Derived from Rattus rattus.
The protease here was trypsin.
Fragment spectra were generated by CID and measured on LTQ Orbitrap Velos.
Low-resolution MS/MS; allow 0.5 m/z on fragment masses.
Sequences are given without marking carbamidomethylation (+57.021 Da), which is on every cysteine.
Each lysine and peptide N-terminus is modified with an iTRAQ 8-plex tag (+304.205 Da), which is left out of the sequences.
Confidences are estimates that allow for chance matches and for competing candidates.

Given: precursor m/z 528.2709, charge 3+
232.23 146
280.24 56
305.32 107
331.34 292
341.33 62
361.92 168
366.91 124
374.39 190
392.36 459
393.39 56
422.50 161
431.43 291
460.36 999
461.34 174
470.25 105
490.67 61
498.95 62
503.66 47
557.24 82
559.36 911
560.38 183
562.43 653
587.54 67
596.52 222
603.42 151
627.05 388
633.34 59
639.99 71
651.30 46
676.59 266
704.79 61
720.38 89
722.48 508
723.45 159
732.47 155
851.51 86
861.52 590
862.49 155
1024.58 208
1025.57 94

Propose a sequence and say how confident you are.
SPNEEYVEVGR
Certainty: 99%

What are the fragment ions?
232.23: y2, 331.34: y3, 460.36: y4, 559.36: y5, 280.24: y5++, 722.48: y6, 361.92: y6++, 851.51: y7, 490.67: y8++, 596.52: y10++, 392.36: b1, 603.42: b3, 732.47: b4, 366.91: b4++, 861.52: b5, 431.43: b5++, 1024.58: b6, 562.43: b7++, 627.05: b8++, 676.59: b9++, 704.79: b10++, 587.54: y10-H2O++, 422.50: b5-H2O++, 393.39: b1 iso1, 560.38: y5 iso1, 723.45: y6 iso1, 862.49: b5 iso1, 1025.57: b6 iso1

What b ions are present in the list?
b1, b3, b4, b5, b6, b7, b8, b9 and b10.

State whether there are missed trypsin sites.
Count: 0.